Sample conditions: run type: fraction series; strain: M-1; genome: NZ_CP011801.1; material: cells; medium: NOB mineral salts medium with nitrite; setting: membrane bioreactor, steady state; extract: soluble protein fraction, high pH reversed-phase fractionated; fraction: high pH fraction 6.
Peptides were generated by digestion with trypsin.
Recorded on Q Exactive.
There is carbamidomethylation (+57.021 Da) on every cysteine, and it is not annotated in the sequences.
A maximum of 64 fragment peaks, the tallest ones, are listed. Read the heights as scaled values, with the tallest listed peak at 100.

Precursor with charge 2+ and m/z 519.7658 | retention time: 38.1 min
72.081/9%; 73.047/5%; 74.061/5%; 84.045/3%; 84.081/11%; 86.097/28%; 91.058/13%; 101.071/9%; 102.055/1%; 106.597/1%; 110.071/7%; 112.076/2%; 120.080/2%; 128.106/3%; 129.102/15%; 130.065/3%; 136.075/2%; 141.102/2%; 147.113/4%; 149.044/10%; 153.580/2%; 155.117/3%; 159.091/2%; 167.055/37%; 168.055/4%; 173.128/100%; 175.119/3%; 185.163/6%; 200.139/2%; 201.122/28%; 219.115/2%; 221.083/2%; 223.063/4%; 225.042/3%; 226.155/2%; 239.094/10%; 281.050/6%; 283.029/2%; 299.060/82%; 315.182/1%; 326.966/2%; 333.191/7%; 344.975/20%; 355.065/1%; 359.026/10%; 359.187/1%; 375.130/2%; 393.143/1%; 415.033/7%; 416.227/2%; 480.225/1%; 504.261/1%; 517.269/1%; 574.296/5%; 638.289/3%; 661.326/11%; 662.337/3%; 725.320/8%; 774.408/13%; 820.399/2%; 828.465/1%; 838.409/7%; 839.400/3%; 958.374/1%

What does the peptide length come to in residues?
The peptide is 9 residues long.

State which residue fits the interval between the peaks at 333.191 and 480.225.
The gap equals 147.034 and corresponds to methionine (M) with oxidation, which has a residue mass of 147.035.

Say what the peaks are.
147.113 [y(1)], 333.191 [y(2)], 480.225 [y(3)], 638.289 [y(5)], 725.320 [y(6)], 838.409 [y(7)], 201.122 [b(2)], 129.102 [y(1)-H2O], 315.182 [y(2)-H2O], 416.227 [y(3)-CH4SO], 574.296 [y(5)-CH4SO], 661.326 [y(6)-CH4SO], 774.408 [y(7)-CH4SO], 820.399 [y(7)-H2O], 74.061 [a(1)], 173.128 [a(2)], 393.143 [int(SGTM(ox))], 72.081 [imm(V)], 84.081 [imm(K-NH3)], 86.097 [imm(L/I)], 159.091 [imm(W)]

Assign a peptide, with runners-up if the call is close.
TVLSGTM(ox)WK, near certain

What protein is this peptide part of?
Uncharacterized protein (NITMOv2_2883, A0A0K2GEK4), residues 145 to 153.